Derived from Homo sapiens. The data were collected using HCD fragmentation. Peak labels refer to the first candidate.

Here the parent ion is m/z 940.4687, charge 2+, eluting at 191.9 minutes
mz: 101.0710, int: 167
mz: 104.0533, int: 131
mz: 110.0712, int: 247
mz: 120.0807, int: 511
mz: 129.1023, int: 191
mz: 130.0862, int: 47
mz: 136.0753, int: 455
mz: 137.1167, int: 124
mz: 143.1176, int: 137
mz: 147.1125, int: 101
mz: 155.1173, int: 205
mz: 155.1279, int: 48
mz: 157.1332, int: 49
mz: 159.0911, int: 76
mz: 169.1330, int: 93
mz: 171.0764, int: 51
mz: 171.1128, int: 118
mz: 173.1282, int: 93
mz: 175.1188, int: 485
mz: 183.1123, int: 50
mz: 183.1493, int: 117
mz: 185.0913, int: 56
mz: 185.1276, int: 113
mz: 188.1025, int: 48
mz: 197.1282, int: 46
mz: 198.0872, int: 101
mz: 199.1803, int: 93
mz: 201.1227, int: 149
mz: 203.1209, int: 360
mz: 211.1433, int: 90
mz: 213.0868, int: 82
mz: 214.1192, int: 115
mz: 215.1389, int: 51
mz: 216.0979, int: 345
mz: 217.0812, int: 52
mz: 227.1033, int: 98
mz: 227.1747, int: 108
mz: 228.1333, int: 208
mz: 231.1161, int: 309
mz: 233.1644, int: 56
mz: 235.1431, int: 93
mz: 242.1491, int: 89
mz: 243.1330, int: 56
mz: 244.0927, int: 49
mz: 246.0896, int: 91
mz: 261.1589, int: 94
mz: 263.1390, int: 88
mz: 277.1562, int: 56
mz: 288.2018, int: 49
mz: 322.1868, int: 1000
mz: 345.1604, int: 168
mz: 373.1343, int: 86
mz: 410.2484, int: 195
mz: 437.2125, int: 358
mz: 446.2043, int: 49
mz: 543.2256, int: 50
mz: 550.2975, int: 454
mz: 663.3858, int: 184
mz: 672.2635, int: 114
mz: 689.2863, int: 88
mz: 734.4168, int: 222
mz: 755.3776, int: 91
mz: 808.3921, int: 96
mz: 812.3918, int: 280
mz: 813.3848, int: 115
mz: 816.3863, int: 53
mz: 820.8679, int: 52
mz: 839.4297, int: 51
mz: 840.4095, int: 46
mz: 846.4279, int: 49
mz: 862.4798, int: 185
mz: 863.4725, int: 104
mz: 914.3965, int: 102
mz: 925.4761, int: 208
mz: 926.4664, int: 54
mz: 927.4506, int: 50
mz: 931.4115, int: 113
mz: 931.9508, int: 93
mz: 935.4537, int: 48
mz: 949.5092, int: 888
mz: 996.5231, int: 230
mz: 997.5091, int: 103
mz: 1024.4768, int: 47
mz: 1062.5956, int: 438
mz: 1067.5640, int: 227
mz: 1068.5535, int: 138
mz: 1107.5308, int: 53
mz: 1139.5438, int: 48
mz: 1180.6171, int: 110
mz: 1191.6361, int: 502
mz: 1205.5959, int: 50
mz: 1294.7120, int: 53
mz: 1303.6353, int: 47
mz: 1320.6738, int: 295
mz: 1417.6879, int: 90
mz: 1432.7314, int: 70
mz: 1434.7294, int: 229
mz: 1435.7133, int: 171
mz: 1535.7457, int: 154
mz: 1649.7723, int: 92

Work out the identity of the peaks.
[(101.0710, "Q immonium"), (104.0533, "M immonium"), (120.0807, "F immonium"), (157.1332, "int(AI-CO)"), (173.1282, "int(IS-CO)"), (175.1188, "y1"), (183.1123, "int(IS-H2O)"), (185.1276, "int(AI)"), (188.1025, "int(NT-CO)"), (198.0872, "int(NT-H2O)"), (199.1803, "int(IL-CO)"), (201.1227, "int(IS)"), (203.1209, "a2"), (215.1389, "int(EI-CO)"), (216.0979, "int(NT)"), (227.1747, "int(IL)"), (231.1161, "b2"), (243.1330, "int(EI)"), (244.0927, "int(NE)"), (246.0896, "int(MN)"), (322.1868, "y2"), (345.1604, "b3"), (373.1343, "int(NEE)"), (437.2125, "y3"), (446.2043, "b4"), (543.2256, "b5-NH3"), (550.2975, "y4"), (663.3858, "y5"), (672.2635, "b6-NH3"), (689.2863, "b6"), (734.4168, "y6"), (862.4798, "y7"), (914.3965, "b8-NH3"), (931.4115, "b8"), (931.9508, "parent-NH3 2+"), (949.5092, "y8"), (1062.5956, "y9"), (1191.6361, "y10"), (1303.6353, "y11-NH3"), (1320.6738, "y11"), (1417.6879, "y12-NH3"), (1434.7294, "y12"), (1535.7457, "y13")]

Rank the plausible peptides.
VMNTNEEISQAILDFR [confident, 99%]

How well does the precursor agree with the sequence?
Compared with the calculated m/z (940.4646), the error amounts to +4.4 ppm.